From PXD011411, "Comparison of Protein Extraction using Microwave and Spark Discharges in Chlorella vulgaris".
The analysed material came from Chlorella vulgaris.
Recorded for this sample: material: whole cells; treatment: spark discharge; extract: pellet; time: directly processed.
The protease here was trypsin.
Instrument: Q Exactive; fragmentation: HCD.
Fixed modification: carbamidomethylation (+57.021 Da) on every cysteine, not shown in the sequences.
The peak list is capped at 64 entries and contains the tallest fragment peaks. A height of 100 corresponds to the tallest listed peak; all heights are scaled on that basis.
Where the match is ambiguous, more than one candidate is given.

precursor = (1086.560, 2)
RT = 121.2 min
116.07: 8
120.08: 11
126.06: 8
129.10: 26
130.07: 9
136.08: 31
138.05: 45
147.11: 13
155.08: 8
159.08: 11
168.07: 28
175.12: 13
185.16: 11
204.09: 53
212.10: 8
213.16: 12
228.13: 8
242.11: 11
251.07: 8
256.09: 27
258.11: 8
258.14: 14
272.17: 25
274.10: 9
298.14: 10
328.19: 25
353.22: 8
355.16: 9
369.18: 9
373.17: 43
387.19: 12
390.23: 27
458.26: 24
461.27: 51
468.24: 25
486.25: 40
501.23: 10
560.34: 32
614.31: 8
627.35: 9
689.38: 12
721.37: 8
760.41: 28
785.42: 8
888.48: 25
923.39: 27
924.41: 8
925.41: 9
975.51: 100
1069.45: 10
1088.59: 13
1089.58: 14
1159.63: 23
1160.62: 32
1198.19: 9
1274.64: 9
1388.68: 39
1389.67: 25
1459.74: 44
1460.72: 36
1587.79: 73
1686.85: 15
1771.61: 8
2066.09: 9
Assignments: y1 +K = 147.11, y4 +GSV = 390.23, y5 +A = 461.27, y6 +V = 560.34, y7 +E = 689.38, y8 +A = 760.41, y10 +GA = 888.48, y11 +S = 975.51, y12 +I = 1088.59, y13 +A = 1159.63, y14 +D = 1274.64, y15 +N = 1388.68, y16 +A = 1459.74, y18 +GA = 1587.79, y19 +V = 1686.85, b2 +VL = 213.16, b3 +D = 328.19, b5 +SA = 486.25, y1-H2O = 129.10, y16-H2O^2+ = 721.37, b5-H2O = 468.24, a2 = 185.16, a5 = 458.26, int(SA) = 159.08, int(AVG) = 228.13, int(DSA-H2O) = 256.09, int(SAV) = 258.14, int(DSA) = 274.10, int(DSAV) = 373.17, y13 M+1 = 1160.62
Best candidate: VLDSAVGAANDAISGAAEVAGSVK
Reliability: confident
Formula: C91H154N26O35 | Theoretical neutral mass: 2171.1070 Da | Explained intensity: 61% | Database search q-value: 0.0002 | Protein: Plastid lipid-associated protein/fibrillin conserved domain-containing protein (D9Q98_000216, A0A9D4Z1C5) | Precursor neutral mass: 2171.105 Da